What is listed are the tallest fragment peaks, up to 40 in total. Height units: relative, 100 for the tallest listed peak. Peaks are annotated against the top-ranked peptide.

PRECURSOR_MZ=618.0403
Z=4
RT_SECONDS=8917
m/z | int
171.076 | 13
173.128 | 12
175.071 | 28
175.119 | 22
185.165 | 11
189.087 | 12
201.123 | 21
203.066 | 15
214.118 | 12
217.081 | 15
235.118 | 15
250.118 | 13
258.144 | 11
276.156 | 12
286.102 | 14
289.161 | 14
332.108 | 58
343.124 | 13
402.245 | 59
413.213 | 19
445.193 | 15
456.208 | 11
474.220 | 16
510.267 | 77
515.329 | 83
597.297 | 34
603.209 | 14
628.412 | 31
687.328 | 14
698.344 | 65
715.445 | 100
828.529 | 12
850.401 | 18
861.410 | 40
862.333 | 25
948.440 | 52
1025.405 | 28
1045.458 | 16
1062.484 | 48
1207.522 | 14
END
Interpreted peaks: 171.076 = internal ST-H2O, 175.071 = a2, 189.087 = internal ST, 203.066 = b2, 214.118 = internal VN, 217.081 = internal TD, 235.118 = internal PH, 258.144 = y2-H2O, 276.156 = y2, 286.102 = b3-H2O, 332.108 = internal TDD, 343.124 = b4-H2O, 413.213 = y3, 445.193 = internal LTDD, 456.208 = b5-H2O, 474.220 = b5, 510.267 = y4, 597.297 = y5, 687.328 = b7, 698.344 = y6, 850.401 = b8, 861.410 = y7, 948.440 = y8, 1045.458 = y9-NH3, 1062.484 = y9
Interpretation: DSTGLVNYLTDDLNSYTSPHEK (99%)
PTMs: none | Formula: C106H161N27O41 | Mass error: -0.9 ppm | Source protein: Ankyrin-2 (Ank2, Q8C8R3) | Protein positions: 1598-1619 | Observed mass: 2468.132 Da

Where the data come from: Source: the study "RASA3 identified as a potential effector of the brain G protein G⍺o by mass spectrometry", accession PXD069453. The sample comes from Mus musculus. Recorded for this sample: material: whole brain lysate immunoprecipitate; treatment: control IgG IP; extract: gel plug in-gel tryptic digest. Proteins were proteolysed with trypsin. Tandem mass spectra were obtained on Q Exactive Plus.